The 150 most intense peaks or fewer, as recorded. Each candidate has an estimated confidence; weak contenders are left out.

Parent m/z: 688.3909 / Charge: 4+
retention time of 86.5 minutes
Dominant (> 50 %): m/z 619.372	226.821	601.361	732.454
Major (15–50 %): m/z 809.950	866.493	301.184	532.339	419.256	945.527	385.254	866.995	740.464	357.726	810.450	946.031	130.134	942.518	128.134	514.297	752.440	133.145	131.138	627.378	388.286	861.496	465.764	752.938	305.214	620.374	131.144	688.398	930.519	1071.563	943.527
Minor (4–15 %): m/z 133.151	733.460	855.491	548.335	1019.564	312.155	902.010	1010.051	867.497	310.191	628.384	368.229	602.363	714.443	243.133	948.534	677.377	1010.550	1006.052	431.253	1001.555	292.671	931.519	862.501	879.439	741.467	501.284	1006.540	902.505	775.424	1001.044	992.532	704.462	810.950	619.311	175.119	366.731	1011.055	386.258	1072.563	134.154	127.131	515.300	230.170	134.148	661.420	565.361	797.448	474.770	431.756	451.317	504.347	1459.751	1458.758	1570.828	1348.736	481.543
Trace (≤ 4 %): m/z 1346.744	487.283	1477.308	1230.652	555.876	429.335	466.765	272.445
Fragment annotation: 175.119 (y1); 385.254 (y3); 514.297 (y4); 627.378 (y5); 740.464 (y6); 855.491 (y7); 942.518 (y8); 1071.563 (y9); 752.440 (y10 2+); 809.950 (y11 2+); 866.493 (y12 2+); 902.010 (y13 2+); 945.527 (y14 2+); 1010.051 (y15 2+); 419.256 (b1); 532.339 (b2); 619.372 (b3); 732.454 (b4); 861.496 (b5); 948.534 (b6); 1019.564 (b7); 1006.052 (b13 2+); 368.229 (y3-NH3); 1001.044 (y15-H2O 2+); 601.361 (b3-H2O); 714.443 (b4-H2O); 930.519 (b6-H2O); 1230.652 (b9-NH3); 504.347 (a2); 704.462 (a4); 243.133 (internal LE); 548.335 (internal DK[+304.2071]); 661.420 (internal IDK[+304.2071]); 677.377 (internal DK[+304.2071]E); 305.214 (whole tag); 127.131 (reporter ion); 128.134 (reporter ion); 130.134 (reporter ion); 131.138 (reporter ion); 131.144 (reporter ion); 133.145 (reporter ion); 133.151 (reporter ion); 134.148 (reporter ion); 134.154 (reporter ion); 386.258 (y3 M+1); 515.300 (y4 M+1); 602.363 (b3-H2O M+1); 620.374 (b3 M+1); 628.384 (y5 M+1); 733.460 (b4 M+1); 741.467 (y6 M+1); 752.938 (y10 2+ M+1); 810.450 (y11 2+ M+1); 810.950 (y11 2+ M+2); 862.501 (b5 M+1); 866.995 (y12 2+ M+1); 867.497 (y12 2+ M+2); 902.505 (y13 2+ M+1); 931.519 (b6-H2O M+1); 943.527 (y8 M+1); 946.031 (y14 2+ M+1); 1010.550 (y15 2+ M+1); 1011.055 (y15 2+ M+2); 1072.563 (y9 M+1)
ID: [+304.2071]-NLSLESAIDK[+304.2071]ESDLLEPLR
Confidence: secure
Formula: C108[13C]14H206N26[15N]4O40 | Theoretical neutral mass: 2749.5359 Da | Explained intensity: 75% | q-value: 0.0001 | Precursor neutral mass: 2749.534 Da | Order not shown by the fragments: P17-L18

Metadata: Peptides were generated by digestion with trypsin. MS instrument: Orbitrap Fusion Lumos.